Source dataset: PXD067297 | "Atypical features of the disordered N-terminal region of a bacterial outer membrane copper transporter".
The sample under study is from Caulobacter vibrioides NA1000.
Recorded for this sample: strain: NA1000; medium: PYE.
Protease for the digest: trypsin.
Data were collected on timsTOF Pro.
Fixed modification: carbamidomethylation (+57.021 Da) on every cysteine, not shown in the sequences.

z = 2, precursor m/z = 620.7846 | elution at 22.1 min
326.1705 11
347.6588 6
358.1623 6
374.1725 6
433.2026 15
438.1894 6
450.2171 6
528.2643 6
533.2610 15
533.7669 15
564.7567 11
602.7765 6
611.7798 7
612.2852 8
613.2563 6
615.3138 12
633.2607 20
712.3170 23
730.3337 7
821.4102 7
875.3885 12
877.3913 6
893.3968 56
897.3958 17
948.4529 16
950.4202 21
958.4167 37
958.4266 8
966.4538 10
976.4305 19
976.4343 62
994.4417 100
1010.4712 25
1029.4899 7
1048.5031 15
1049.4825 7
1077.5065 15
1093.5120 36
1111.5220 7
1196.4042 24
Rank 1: ETIDRDYTVE
Probability: 99%
Modified residues: none | Theoretical neutral mass: 1239.5619 Da | Protein match: Small ribosomal subunit protein uS13 (rpsM, B8H4F6) | Species: Caulobacter vibrioides | Precursor neutral mass: 1239.555 Da | Cleavage: one end was not made by the enzyme | Residues the ladder does not order: D4-D6
Peaks accounted for: 326.1705 b3-H2O; 611.7798 p-H2O²⁺; 612.2852 p-H2O²⁺+i; 712.3170 b6-H2O; 730.3337 b6; 875.3885 b7-H2O; 893.3968 b7; 897.3958 y7; 966.4538 a8; 976.4343 b8-H2O; 994.4417 b8; 1010.4712 y8; 1093.5120 b9; 1111.5220 y9